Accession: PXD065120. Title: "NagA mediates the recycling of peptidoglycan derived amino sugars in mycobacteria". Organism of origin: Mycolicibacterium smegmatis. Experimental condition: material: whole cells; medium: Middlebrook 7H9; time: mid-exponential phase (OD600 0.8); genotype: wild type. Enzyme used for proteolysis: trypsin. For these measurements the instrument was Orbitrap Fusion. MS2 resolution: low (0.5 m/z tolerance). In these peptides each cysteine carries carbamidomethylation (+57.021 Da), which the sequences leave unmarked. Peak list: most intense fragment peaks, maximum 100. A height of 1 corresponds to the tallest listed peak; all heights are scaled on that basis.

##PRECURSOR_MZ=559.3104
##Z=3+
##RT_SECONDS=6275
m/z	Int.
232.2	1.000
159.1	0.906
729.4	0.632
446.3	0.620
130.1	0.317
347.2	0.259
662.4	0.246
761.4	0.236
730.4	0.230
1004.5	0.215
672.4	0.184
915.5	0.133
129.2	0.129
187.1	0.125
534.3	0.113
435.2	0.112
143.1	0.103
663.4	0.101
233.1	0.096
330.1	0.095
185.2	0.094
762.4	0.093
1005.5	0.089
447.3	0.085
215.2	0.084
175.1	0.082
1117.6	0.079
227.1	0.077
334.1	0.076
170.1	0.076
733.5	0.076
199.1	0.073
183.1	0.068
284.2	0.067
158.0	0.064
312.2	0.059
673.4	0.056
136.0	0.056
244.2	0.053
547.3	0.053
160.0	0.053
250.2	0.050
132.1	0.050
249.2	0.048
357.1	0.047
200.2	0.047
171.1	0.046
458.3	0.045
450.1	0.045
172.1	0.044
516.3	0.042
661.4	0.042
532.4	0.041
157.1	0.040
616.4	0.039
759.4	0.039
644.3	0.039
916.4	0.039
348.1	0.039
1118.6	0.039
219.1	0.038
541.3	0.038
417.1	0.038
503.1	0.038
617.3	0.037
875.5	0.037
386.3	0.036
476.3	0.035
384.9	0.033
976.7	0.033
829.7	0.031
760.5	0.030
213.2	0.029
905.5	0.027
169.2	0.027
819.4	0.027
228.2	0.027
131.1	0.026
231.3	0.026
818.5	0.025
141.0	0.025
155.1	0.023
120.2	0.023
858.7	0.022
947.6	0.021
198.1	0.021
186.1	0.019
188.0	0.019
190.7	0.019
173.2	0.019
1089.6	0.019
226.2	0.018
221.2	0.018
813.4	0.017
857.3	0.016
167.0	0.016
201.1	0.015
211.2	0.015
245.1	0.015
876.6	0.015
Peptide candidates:
* KVTFADVWGLLVDGR, 99%
Mods: none
Molecular formula: C78H122N20O21
Mass error: +0.0 ppm
Bond coverage: 11 of 14
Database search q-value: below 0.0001
Source protein: citrate synthase (unknown stereospecificity) (MSMEG_5676, A0R421)
Position in protein: 46-60
Observed mass: 1674.909 Da
Order taken from the database: K1-F4
Assigned peaks:
157.1  y1-H2O
158.0  y1-NH3
159.1  imm W
175.1  y1
232.2  y2
312.2  b3-NH3
330.1  y3-NH3
347.2  y3
446.3  y4
447.3  y4 M+1
476.3  b4
541.3  y5-H2O
547.3  b5
644.3  b6-H2O
662.4  b6
663.4  b6 M+1
672.4  y6
673.4  y6 M+1
729.4  y7
730.4  y7 M+1
761.4  b7
762.4  b7 M+1
915.5  y8
916.4  y8 M+1
947.6  b8
1004.5  b9
1005.5  b9 M+1
1117.6  b10
1118.6  b10 M+1